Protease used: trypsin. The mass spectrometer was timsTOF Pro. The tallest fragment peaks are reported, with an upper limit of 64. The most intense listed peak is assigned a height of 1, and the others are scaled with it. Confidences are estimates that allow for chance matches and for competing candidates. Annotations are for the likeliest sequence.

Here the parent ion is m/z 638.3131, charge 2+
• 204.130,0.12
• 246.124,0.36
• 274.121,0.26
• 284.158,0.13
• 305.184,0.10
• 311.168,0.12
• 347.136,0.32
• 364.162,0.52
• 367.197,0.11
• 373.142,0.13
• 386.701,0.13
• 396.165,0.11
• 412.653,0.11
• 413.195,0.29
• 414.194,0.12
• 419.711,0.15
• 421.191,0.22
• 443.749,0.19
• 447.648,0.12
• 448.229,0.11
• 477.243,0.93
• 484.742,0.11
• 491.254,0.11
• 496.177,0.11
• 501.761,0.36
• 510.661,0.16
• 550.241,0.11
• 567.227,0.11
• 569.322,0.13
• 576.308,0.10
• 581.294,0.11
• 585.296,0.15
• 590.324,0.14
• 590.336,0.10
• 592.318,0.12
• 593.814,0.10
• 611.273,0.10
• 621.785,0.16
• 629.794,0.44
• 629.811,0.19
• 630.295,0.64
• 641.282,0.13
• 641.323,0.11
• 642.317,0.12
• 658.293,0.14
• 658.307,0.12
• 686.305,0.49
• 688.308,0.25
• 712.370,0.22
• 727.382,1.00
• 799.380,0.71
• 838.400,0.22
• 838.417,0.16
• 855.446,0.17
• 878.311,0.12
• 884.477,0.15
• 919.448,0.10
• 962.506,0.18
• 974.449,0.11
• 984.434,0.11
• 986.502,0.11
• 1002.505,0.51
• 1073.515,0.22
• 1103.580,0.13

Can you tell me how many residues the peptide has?
The peptide is 10 residues long.

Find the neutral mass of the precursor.
From (m/z − 1.00728) × 2 we get 1274.612 Da.

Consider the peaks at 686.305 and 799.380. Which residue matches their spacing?
They sit 113.075 apart, and that matches leucine or isoleucine (L/I) (residue mass 113.084).

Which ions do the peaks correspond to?
204.130 y2, 364.162 y3, 477.243 y4, 590.336 y5, 727.382 y6, 855.446 y7, 1002.505 y8, 501.761 y8++, 274.121 b2, 421.191 b3, 686.305 b5, 799.380 b6, 347.136 y3-NH3, 838.417 y7-NH3, 419.711 y7-NH3++, 448.229 b7-NH3++, 246.124 a2, 658.307 a5, 629.811 prec-NH3++

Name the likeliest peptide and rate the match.
C[Carbamidomethyl]LFQHILC[Carbamidomethyl]GK [99%]

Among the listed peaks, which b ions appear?
b2, b3, b5 and b6.

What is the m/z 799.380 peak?
mz=799.380; ion=b6; description=the first 6 residues (CLFQHI), charge 1+